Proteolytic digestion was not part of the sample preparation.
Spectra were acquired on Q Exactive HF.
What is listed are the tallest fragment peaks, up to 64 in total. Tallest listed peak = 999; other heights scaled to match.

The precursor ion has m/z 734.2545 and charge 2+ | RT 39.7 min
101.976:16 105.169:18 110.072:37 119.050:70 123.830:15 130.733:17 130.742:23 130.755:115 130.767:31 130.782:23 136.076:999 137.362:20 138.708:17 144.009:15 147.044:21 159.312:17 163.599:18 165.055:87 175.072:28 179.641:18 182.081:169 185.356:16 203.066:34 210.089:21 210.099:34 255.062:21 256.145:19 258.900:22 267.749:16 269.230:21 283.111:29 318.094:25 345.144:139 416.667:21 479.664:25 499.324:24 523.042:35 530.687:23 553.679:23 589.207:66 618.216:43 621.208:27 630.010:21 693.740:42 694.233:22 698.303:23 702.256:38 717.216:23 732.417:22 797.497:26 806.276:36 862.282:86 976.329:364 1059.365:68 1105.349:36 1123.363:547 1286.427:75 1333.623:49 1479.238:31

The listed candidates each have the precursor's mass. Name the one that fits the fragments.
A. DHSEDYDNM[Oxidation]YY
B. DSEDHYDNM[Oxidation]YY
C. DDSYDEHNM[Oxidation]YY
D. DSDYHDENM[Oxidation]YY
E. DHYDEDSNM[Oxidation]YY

Option D. Matches among the b and y ions: 6 for A, 7 for B, 7 for C, 9 for D and 6 for E.

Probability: 0.99
Fragment annotation:
182.081: y1
345.144: y2
203.066: b2
318.094: b3
618.216: b5
862.282: b7
976.329: b8
1123.363: b9
1286.427: b10
479.664: b8-18^2+
1059.365: b9-64
1105.349: b9-18
175.072: a2
702.256: parent-64^2+
110.072: H immonium
136.076: Y immonium